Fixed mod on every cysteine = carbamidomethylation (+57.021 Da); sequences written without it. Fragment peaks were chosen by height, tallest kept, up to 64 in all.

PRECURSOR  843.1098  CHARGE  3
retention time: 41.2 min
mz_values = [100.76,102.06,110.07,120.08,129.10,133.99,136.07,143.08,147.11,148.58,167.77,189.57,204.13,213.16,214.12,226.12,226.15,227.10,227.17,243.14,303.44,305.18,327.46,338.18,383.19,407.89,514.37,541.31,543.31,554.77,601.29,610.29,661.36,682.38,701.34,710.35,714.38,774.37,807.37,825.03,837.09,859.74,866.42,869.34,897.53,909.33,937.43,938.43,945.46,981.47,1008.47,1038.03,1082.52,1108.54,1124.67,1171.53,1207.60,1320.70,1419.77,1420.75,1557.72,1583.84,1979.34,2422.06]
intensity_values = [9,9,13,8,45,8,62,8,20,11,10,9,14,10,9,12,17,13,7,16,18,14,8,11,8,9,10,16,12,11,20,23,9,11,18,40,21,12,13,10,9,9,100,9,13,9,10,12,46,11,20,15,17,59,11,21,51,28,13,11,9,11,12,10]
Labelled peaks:
866.42  y8
136.07  immonium Y
1108.54  b10
1207.60  b11
945.46  b9
129.10  y1-H2O
1320.70  b12
147.11  y1
226.15  b2
204.13  y2
305.18  y3
1419.77  b13
554.77  b10++
837.09  precursor-H2O+++
102.06  immonium E
Proposed peptides: {"KPEVYADAAYVIVNKPATEYTGK": "90%"}
Modifications: none | Formula: C116H179N27O36 | Theoretical neutral mass: 2526.3006 Da | Intensity explained: 44% | Backbone bonds with an ion: 10 of 22 | Observed mass: 2526.308 Da | Residues the ladder does not order: K1-P2, E3-A9, N14-K15, P16-Y20

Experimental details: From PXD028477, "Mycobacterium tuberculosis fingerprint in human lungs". Species listed for the study: Homo sapiens and Mycobacterium tuberculosis H37Rv. Conditions of this sample: material: exhaled breath condensate; extract: total protein, trypsin digest. The digesting enzyme was trypsin. Spectrometer: Q Exactive HF-X.